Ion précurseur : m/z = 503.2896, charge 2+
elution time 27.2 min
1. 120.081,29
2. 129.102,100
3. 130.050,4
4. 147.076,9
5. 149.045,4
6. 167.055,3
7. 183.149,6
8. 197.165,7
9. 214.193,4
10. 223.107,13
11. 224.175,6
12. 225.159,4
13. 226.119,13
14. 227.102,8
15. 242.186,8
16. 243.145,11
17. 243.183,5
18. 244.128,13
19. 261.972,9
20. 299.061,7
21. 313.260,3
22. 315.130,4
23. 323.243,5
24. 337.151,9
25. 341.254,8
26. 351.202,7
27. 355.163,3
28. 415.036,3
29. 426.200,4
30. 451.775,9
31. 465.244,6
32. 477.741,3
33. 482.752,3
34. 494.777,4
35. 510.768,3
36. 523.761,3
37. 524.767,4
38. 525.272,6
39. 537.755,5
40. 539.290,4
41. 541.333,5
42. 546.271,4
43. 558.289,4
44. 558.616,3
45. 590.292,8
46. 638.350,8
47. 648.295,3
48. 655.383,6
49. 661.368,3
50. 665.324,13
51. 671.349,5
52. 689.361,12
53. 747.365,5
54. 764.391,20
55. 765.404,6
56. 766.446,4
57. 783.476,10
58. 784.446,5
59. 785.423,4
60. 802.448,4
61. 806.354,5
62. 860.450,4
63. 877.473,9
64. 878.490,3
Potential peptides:
* KLVAENKFG [near certain]
Monoisotopic mass: 1004.5655 Da; Error: -0.8 ppm; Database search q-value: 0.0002; Protein match: Hydroxyacyl-coenzyme A dehydrogenase, mitochondrial (HADH, Q16836); Order taken from the database: A4-E5, F8-G9
Assigned peaks: y2+ +FG (223.107), y3+ +K (351.202), y4+ +N (465.244), y6+ +AE (665.324), y7+ +V (764.391), y8+ +L (877.473), b2+ +KL (242.186), b3+ +V (341.254), b5+ +AE (541.333), b7+ +NK (783.476), y6-NH3+ (648.295), y7-NH3+ (747.365), y8-NH3+ (860.450), b2-H2O+ (224.175), b2-NH3+ (225.159), b3-H2O+ (323.243), b6-NH3+ (638.350), b7-NH3+ (766.446), a2+ (214.193), a3+ (313.260), precursor-NH3++ (494.777), internal AEN (315.130), imm F (120.081)

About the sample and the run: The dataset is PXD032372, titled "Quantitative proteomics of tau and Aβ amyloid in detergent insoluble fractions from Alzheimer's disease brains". The sample derives from Homo sapiens. 1% sarkosyl extraction of frontal cortex, 100,000g pellet, trypsin or Lys-N digestion, stable isotope labelled standards, label-free LC-MS/MS on Orbitrap. Sample conditions: material: frontal cortex; clinical group: Alzheimer's disease. Digestion was done with Lys-N. Note that the data were acquired on Orbitrap Eclipse with HCD fragmentation.